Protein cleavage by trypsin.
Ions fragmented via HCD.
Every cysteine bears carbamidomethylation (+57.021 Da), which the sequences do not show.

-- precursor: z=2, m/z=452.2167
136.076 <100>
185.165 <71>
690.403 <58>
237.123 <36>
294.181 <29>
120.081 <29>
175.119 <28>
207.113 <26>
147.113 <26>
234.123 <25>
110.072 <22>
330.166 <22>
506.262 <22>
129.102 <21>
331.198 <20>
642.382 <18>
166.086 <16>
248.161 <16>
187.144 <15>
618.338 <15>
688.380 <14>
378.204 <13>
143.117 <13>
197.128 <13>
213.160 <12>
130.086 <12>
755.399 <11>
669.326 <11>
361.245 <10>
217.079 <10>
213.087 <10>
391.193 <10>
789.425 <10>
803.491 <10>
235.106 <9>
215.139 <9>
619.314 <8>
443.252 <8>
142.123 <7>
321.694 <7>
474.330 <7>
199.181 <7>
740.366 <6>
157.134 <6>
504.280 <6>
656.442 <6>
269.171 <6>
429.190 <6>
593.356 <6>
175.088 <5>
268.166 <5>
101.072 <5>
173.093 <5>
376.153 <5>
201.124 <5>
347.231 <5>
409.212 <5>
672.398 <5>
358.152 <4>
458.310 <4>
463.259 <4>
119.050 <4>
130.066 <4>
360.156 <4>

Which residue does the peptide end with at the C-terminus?
K, that is, lysine.

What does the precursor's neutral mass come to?
M = (m/z − 1.00728) × 2 = 902.419 Da.

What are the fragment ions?
y1 +K = 147.113, y2 +F = 294.181, y3 +D = 409.212, y4 +P = 506.262, y5 +Y = 669.326, y6 +A = 740.366, b2 +YA = 235.106, y1-18 = 129.102, y1-17 = 130.086, y3-18 = 391.193, a2 = 207.113, int. PDF = 360.156, int. YPD = 376.153, imm(F) = 120.081, imm(Y) = 136.076

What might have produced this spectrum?
1) YAYPDFK 0.99

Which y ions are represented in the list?
y1, y2, y3, y4, y5 and y6.

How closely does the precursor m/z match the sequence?
Theoretical m/z = 452.2160, thus error = +1.6 ppm.

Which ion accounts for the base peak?
Peak at m/z 136.076, assigned imm(Y): the immonium ion of tyrosine.